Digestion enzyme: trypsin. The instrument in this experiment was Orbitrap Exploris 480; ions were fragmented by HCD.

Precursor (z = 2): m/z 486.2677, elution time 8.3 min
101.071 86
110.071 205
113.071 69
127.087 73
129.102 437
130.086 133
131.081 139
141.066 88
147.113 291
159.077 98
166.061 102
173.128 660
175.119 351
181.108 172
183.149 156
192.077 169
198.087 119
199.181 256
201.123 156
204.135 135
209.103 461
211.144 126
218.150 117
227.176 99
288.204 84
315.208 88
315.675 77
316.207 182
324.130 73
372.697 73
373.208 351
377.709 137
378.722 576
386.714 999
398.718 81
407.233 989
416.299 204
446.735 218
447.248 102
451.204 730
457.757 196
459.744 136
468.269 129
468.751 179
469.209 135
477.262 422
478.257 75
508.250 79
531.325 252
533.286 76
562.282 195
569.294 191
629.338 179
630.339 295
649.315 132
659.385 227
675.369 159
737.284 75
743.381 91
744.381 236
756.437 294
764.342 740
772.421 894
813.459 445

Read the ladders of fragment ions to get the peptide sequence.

The neutral mass is 970.521 Da for the 2+ precursor at m/z 486.2677.

y series, C-terminal end first, starting from the mass of water plus a proton (19.018):
y1 175.119: +156.101 = R
y2 288.204: +113.085 = L/I
y3 416.299: +128.095 = K
y4 531.325: +115.026 = D
y5 659.385: +128.060 = Q
y6 756.437: +97.052 = P
y7 813.459: +57.022 = G
Delta mass, final y ion to intact peptide (MH+): 158.07 = possibly A + S, or G + T

Combined: [158.07]GPQDKLR. These steps give only the mass of each gap. Each L may be isoleucine.

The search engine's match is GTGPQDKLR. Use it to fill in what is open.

The gap of 158.07 is GT, calculated 158.069.
Calculated mass 970.520 Da; observed 970.521 Da.

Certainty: 0.99
Peak assignments: immonium Q at 101.071; a2 at 131.081; b2-18 at 141.066; b2 at 159.077; y1 at 175.119; b3-18 at 198.087; y2 at 288.204; y6(2+) at 378.722; y7-17(2+) at 398.718; y7(2+) at 407.233; y3 at 416.299; y8(2+) at 457.757; parent-18(2+) at 477.262; y4 at 531.325; y5 at 659.385; y6 at 756.437; y7 at 813.459